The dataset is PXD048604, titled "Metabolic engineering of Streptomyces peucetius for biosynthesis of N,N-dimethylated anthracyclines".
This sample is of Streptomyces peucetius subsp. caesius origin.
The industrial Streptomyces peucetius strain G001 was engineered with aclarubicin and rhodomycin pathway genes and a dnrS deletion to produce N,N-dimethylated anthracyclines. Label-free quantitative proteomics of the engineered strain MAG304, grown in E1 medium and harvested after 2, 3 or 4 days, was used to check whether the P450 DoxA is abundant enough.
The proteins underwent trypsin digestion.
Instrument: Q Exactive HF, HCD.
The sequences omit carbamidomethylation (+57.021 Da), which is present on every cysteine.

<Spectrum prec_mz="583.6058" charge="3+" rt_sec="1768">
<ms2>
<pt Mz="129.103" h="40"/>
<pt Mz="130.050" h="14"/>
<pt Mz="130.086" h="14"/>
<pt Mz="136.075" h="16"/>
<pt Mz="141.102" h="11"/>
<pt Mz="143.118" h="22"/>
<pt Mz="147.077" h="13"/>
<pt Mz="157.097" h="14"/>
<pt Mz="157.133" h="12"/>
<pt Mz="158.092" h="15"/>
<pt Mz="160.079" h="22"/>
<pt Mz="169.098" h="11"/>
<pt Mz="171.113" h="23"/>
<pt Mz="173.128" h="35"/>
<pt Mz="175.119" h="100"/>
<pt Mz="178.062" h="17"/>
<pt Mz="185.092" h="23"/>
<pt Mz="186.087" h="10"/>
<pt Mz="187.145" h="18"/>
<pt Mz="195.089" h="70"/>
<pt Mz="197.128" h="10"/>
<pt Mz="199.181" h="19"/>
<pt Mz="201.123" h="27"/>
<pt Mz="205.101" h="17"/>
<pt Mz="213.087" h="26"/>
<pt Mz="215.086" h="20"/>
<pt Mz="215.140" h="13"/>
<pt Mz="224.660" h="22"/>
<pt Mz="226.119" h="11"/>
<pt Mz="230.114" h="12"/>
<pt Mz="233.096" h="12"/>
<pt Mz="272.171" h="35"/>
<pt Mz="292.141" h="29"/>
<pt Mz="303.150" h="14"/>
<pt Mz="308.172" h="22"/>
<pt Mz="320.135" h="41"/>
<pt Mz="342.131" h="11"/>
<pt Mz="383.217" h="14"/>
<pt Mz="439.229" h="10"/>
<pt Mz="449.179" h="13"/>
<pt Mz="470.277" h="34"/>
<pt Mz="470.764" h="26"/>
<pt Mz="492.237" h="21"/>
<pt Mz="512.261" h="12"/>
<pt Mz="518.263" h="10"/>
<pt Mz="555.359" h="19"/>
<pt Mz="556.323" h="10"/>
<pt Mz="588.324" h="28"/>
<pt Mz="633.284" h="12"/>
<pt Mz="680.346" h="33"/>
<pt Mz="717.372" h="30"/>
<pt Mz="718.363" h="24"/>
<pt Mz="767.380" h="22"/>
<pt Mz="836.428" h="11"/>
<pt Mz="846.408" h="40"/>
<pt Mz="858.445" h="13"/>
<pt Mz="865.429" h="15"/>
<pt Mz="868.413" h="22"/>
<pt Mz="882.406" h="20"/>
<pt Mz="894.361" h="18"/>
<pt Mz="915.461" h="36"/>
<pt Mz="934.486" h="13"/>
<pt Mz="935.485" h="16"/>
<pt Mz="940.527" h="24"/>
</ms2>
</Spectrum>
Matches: {"GHIPDEAFDSPAEHAR": "99%"}
PTMs: none; Calculated monoisotopic mass: 1747.7914 Da
Matched peaks: 175.12 -> y1, 195.09 -> b2, 846.41 -> y15++, 680.35 -> y6, 308.17 -> b3, 767.38 -> y7, 882.41 -> y8, 158.09 -> y1-NH3, 383.22 -> y3, 512.26 -> y4, 342.13 -> internal-PDE